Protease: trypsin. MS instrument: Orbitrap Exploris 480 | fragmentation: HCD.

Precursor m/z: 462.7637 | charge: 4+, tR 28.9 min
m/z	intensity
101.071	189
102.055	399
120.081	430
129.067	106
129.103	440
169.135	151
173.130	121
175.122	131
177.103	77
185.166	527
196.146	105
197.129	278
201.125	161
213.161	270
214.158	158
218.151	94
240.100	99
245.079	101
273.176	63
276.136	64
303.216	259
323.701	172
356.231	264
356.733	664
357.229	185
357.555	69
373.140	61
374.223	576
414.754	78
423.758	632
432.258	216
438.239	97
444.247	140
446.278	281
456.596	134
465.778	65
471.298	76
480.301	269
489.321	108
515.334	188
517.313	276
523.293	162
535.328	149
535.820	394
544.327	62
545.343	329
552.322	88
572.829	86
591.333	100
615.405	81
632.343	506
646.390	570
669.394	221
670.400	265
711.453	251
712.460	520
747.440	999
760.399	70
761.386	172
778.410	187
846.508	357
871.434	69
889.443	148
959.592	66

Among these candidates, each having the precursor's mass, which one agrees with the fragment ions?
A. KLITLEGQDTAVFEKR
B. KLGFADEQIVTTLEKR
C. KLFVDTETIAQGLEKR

Best fit: B
Matches (b and y ions) = 3 for A, 19 for B and 6 for C.

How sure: confident
Assigned peaks: y_1 = 175.122, y_2 = 303.216, y_3 = 432.258, y_4 = 545.343, y_4^2+ = 273.176, y_5 = 646.390, y_5^2+ = 323.701, y_6 = 747.440, y_6^2+ = 374.223, y_7 = 846.508, y_7^2+ = 423.758, y_8 = 959.592, y_8^2+ = 480.301, y_9^2+ = 544.327, b_4 = 446.278, b_5 = 517.313, b_6 = 632.343, b_7 = 761.386, b_8 = 889.443, y_7-H2O^2+ = 414.754, y_8-H2O^2+ = 471.298, y_9-H2O^2+ = 535.328, y_9-NH3^2+ = 535.820, b_8-H2O = 871.434, a_5 = 489.321, internal VT-CO = 173.130, internal IV-CO = 185.166, internal VT = 201.125, internal IV = 213.161, internal DE = 245.079, internal GFA = 276.136, internal DEQ = 373.140, Imm-Q = 101.071, Imm-E = 102.055, Imm-F = 120.081